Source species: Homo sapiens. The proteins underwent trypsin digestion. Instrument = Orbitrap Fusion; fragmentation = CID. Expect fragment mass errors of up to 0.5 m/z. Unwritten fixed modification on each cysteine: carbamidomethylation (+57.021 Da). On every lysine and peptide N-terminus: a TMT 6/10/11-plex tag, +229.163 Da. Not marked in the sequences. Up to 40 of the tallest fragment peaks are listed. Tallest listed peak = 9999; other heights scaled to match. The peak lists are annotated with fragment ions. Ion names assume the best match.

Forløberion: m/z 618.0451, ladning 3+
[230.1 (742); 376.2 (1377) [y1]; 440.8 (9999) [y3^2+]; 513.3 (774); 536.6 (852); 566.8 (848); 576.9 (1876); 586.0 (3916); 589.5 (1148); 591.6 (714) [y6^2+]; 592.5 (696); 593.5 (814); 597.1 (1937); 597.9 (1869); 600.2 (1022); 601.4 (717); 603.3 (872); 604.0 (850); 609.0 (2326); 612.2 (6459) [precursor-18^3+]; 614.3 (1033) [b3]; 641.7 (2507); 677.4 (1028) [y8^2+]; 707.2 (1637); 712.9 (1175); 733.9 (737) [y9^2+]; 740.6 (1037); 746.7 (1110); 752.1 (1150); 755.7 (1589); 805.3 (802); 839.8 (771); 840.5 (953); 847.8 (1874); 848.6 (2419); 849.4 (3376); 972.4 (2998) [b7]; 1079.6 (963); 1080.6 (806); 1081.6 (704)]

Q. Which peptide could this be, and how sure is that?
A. RLDGSVDFKK
Reliability: 0.95
Other contenders: none

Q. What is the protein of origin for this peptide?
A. Fibrinogen gamma chain (FGG, P02679), residues 223 to 232.

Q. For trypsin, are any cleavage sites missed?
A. Missed after R1 and K9; count 2.